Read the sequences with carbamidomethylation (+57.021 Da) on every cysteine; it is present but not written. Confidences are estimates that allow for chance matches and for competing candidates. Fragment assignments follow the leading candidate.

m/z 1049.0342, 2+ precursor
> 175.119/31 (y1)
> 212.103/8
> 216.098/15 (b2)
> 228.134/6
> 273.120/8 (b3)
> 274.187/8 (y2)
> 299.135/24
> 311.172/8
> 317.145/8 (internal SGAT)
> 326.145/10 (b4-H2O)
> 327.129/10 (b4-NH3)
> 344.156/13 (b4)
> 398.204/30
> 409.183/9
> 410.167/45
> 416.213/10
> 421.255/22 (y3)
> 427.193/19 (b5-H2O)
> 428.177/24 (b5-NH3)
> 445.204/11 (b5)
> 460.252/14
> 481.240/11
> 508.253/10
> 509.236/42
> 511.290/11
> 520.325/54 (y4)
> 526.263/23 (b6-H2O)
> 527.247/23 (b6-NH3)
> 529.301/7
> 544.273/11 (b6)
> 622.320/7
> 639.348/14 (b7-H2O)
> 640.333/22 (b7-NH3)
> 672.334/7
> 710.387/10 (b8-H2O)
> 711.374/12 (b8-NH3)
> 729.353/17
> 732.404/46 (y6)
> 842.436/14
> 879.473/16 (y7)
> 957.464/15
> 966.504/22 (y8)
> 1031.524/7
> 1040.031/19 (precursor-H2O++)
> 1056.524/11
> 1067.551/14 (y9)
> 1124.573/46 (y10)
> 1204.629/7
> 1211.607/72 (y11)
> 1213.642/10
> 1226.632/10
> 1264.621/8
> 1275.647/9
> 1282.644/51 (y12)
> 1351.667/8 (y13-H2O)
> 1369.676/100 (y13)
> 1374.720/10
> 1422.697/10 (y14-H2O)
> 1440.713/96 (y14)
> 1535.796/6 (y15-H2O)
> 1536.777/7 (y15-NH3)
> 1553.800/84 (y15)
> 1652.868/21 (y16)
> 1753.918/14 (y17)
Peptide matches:
* QSGATVLASASGTSFPDVFVR (confidence 99%)
Mods: none | Mass error: +0.0 ppm | Intensity explained: 73% | Backbone bonds with an ion: 18 of 20 | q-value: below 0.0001 | Taxon: Frankia alni | Precursor neutral mass: 2096.054 Da | Order not shown by the fragments: Q1-S2, P16-D17

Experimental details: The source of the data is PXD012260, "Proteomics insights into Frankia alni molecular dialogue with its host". This one is from Frankia alni ACN14a. The sample: strain: ACN14a. Peptides were produced with trypsin as the protease. The mass spectrometer was Q Exactive.